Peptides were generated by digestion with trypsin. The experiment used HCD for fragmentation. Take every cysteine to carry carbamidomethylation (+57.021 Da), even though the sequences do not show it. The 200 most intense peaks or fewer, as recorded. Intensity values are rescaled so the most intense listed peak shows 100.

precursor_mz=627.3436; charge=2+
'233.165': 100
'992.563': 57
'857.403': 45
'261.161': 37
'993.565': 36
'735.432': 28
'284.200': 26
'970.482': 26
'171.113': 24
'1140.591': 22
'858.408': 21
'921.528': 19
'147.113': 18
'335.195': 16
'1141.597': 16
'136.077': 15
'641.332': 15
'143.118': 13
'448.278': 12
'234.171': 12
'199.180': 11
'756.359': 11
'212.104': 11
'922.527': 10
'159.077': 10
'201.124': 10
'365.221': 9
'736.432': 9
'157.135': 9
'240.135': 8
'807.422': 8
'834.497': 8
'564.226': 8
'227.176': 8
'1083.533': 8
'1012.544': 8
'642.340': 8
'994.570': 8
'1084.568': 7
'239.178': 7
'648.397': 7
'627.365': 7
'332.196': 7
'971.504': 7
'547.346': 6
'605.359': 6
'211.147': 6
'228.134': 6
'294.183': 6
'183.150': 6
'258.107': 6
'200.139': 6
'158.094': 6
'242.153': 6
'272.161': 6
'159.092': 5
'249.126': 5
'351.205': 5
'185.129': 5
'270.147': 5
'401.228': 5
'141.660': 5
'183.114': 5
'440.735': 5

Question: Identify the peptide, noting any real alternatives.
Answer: IGLLTDFEAFK
Estimated confidence: 0.99

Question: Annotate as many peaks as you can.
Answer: 857.403 y7+, 284.200 b3+, 970.482 y8+, 171.113 b2+, 1140.591 y10+, 858.408 y7+ isotope, 147.113 y1+, 1141.597 y10+ isotope, 641.332 y5+, 143.118 a2+, 756.359 y6+, 365.221 y3+, 642.340 y5+ isotope, 294.183 y2+

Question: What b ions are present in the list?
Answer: b2 and b3.

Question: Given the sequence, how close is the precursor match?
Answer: The calculated m/z comes out at 627.3424, for an error of +1.8 ppm.

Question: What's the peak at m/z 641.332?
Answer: m/z 641.332 is y5+: the last 5 residues (FEAFK), charge 1+.

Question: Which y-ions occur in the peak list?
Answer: y1, y2, y3, y5, y6, y7, y8 and y10.